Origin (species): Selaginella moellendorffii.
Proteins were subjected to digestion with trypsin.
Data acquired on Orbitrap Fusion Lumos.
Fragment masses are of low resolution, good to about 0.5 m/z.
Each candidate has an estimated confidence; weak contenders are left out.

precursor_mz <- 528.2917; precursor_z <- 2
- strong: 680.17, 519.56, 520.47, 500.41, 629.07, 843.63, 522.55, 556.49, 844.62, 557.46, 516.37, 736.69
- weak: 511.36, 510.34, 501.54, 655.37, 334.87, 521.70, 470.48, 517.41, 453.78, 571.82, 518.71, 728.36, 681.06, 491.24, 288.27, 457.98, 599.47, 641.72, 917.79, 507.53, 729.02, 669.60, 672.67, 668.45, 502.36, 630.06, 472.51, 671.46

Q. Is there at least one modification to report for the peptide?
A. Nope.

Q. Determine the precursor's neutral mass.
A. 1054.569 Da, the result of (m/z minus 1.00728) times 2.

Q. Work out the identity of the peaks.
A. y2 (288.27); y4 (500.41); y5 (599.47); y6 (728.36); y7 (843.63); b5 (556.49); prec-H2O(2+) (519.56); y4 M+1 (501.54)

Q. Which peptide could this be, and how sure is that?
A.
1. VLDEVPDLR: 98%

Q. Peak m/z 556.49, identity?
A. The peak at m/z 556.49 is assigned to b5, which represents the first 5 residues (VLDEV), charge 1+.